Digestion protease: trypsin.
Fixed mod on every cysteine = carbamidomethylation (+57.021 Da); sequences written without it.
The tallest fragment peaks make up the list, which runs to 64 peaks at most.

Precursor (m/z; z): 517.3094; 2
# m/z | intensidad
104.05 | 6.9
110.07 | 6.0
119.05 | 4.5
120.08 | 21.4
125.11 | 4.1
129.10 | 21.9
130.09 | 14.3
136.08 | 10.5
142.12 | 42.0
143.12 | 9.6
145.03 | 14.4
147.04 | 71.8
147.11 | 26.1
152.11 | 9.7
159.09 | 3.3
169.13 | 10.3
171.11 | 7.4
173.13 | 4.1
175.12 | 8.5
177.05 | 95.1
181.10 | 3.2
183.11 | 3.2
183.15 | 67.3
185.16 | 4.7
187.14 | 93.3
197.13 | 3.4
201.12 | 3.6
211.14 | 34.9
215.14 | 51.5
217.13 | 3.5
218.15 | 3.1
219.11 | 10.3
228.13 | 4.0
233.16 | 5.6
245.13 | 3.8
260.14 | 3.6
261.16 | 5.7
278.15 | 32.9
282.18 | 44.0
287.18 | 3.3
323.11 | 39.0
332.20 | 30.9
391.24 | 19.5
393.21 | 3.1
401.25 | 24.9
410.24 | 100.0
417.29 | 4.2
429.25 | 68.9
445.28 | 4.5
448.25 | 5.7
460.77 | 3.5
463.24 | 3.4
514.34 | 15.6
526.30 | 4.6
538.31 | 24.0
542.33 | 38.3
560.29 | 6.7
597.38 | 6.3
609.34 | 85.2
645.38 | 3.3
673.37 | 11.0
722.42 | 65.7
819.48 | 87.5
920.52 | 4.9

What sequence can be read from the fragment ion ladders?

Precursor m/z = 517.3094, charge = 2+, neutral mass = 1032.604 Da.

Start at 19.018 (water plus a proton) and follow the y series from the C-terminus:
y1 147.11: +128.09 = K
y2 278.15: +131.04 = M
y3 391.24: +113.09 = L/I
y4 538.31: +147.07 = F
y5 609.34: +71.03 = A
y6 722.42: +113.08 = L/I
y7 819.48: +97.06 = P
y8 920.52: +101.04 = T
Spacing between the final y ion and MH+: 113.09 = L/I

The peptide matched here is ITPLAFIMK; its mass is calculated as 1032.604 Da. The ladders do not distinguish L from I.

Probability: 99%
Annotation: 104.05: Imm-M; 120.08: Imm-F; 129.10: y1-H2O; 130.09: y1-NH3; 147.11: y1; 183.15: internal-PL-CO; 187.14: a2; 197.13: b2-H2O; 211.14: internal-PL; 215.14: b2; 219.11: internal-AF; 233.16: internal-FI-CO; 245.13: internal-IM; 260.14: y2-H2O; 261.16: internal-FI; 278.15: y2; 282.18: internal-PLA; 332.20: internal-LAF; 391.24: y3; 410.24: y7++; 429.25: internal-PLAF; 445.28: internal-LAFI; 460.77: y8++; 463.24: internal-AFIM; 538.31: y4; 542.33: internal-PLAFI; 609.34: y5; 673.37: internal-PLAFIM; 722.42: y6; 819.48: y7; 920.52: y8